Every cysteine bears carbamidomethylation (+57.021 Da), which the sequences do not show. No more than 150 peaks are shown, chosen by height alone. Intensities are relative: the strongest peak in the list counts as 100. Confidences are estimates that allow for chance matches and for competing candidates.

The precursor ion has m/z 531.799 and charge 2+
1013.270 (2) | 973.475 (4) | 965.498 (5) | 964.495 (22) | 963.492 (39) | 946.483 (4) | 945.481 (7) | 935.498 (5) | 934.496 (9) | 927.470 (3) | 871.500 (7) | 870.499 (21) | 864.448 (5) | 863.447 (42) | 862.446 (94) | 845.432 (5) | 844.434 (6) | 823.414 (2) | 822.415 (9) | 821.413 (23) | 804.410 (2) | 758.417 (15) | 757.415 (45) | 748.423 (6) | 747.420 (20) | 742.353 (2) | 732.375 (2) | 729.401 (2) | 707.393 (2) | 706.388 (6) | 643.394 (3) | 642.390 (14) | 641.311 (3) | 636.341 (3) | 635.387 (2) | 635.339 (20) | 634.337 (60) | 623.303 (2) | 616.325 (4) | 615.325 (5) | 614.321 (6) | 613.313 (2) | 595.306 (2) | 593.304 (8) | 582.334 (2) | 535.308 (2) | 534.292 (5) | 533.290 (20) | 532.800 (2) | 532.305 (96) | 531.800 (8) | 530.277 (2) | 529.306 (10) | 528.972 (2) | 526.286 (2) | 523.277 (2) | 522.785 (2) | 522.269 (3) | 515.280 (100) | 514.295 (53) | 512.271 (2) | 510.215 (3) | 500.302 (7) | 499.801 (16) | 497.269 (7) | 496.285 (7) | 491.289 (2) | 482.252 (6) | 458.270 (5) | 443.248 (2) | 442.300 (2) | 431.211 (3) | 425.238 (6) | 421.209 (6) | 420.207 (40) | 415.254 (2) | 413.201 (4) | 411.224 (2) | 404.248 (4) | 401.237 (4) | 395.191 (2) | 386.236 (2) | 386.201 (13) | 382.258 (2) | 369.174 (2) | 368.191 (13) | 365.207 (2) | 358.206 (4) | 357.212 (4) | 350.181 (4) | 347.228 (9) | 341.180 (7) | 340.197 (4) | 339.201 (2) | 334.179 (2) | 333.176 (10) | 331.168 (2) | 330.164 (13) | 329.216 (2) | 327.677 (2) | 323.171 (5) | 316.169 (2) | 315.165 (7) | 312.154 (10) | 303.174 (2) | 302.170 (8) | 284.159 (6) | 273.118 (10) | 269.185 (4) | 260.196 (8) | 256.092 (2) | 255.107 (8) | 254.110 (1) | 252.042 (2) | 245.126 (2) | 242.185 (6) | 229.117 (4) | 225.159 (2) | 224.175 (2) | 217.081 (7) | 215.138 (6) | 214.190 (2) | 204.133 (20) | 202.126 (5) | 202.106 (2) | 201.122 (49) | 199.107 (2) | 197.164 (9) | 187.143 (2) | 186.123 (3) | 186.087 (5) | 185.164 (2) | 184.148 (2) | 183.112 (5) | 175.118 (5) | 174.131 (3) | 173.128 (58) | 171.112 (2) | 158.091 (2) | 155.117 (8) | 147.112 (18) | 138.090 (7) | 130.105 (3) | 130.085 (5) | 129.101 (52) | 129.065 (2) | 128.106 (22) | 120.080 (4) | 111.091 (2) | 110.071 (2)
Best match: KIDLASLM[+15.9949]R
Estimated confidence: very likely
Could also be: none close
Modified residues: oxidation on M8; Calculated mass: 1061.5903 Da; Share of listed intensity explained: 16%; Cleavages seen: 6 of 8; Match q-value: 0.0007; Order not fixed by the main ion series: S6-M8
Identified fragments: 158.09 y1-NH3, 175.12 y1, 214.19 a2, 224.18 b2-H2O, 225.16 b2-NH3, 242.19 b2, 329.22 a3, 339.20 b3-H2O, 357.21 b3, 458.27 y4-CH4SO, 499.80 precursor-CH4SO++, 500.30 precursor-CH4SO++ 13C, 522.27 y4, 529.31 y5-CH4SO, 531.80 precursor++, 593.30 y5, 642.39 y6-CH4SO, 643.39 y6-CH4SO 13C, 706.39 y6, 707.39 y6 13C, 757.42 y7-CH4SO, 758.42 y7-CH4SO 13C, 821.41 y7, 822.42 y7 13C, 823.41 y7 13C2, 870.50 y8-CH4SO, 871.50 y8-CH4SO 13C, 934.50 y8, 935.50 y8 13C

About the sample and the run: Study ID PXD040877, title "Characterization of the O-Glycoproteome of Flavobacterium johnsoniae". The sample was sourced from Flavobacterium johnsoniae UW101. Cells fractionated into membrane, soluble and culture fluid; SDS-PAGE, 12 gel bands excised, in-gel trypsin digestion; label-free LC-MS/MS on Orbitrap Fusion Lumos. Sample conditions: strain: UW101; material: soluble fraction; extract: SDS-PAGE gel bands, trypsin digest. Cleaved with trypsin. Data were collected on Orbitrap Fusion Lumos.